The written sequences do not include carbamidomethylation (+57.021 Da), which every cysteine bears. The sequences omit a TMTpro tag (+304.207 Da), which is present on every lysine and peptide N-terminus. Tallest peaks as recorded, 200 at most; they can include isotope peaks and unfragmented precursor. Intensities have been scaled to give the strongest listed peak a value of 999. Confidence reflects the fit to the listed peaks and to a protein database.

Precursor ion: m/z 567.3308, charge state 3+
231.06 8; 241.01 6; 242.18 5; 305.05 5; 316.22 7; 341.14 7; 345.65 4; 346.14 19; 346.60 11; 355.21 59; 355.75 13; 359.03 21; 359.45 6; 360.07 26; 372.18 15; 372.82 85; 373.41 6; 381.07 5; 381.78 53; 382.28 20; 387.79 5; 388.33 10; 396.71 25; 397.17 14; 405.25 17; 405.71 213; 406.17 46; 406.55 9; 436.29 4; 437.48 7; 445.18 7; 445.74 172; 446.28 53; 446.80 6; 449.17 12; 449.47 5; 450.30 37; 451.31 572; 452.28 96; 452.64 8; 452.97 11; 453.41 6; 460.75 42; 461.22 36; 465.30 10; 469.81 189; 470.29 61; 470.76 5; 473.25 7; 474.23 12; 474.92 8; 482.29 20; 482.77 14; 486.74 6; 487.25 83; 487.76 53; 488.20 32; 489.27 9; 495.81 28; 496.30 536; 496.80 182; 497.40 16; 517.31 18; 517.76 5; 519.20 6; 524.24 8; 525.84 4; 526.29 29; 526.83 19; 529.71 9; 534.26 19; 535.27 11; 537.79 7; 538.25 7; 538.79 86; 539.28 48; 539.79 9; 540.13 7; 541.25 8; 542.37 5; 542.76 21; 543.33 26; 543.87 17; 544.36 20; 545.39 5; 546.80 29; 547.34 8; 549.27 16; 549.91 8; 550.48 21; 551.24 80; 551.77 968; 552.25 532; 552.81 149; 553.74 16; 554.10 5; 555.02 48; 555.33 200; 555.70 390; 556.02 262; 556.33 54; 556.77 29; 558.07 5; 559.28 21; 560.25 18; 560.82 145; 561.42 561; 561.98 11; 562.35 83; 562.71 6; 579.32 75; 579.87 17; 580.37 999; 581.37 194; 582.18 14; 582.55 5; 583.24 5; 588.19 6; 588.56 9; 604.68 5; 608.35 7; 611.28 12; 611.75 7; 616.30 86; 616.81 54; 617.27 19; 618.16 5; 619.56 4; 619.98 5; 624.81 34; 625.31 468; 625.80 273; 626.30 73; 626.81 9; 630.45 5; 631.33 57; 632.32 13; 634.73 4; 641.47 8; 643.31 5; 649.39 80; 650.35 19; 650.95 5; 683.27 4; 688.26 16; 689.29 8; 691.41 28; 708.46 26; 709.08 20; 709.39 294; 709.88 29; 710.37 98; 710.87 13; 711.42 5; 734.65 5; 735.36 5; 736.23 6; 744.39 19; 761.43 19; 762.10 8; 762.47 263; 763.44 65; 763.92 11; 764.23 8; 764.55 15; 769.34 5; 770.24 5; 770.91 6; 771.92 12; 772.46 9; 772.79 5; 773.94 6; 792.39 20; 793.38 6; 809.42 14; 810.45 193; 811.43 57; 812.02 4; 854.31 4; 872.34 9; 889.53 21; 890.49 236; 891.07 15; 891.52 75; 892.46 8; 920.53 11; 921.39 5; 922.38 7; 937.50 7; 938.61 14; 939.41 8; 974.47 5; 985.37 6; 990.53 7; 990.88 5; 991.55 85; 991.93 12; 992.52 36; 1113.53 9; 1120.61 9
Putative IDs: {"GSISIQTEEK": "99%"}
Chemical formula: C61[13C]14H128N14[15N]4O25; Precursor mass error: +3.3 ppm; Intensity explained: 55%; Cleavages seen: 6 of 9; Neutral mass: 1698.971 Da; Order taken from the database: G1-S4
Peaks accounted for: y1 +K 451.31 | y2 +E 580.37 | y3 +E 709.39 | y3^2 355.21 | y4 +T 810.45 | y4^2 405.71 | y5^2 +Q 469.81 | y6^2 +I 526.29 | b4 649.39 | b5 +I 762.47 | b5^2 381.78 | b6 +Q 890.49 | b6^2 445.74 | b7 +T 991.55 | b7^2 496.30 | b9^2 +EE 625.31 | y3-H2O 691.41 | y4-H2O 792.39 | b4-H2O 631.33 | b5-H2O^2 372.82 | b7-H2O^2 487.25 | b8-H2O^2 551.77 | b9-H2O^2 616.30 | b8^2 or y7-H2O^2 560.82 | y1 M+1 452.28 | y2 M+1 581.37 | b4-H2O M+1 632.32 | b4 M+1 650.35 | b5 M+1 763.44 | y4-H2O M+1 793.38 | y4 M+1 811.43

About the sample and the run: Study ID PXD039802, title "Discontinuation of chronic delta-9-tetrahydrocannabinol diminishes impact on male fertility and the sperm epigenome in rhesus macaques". Taxon: Macaca mulatta. Digestion was done with trypsin. The spectra were recorded on Orbitrap Fusion. Fragment m/z values are accurate only to about 0.5.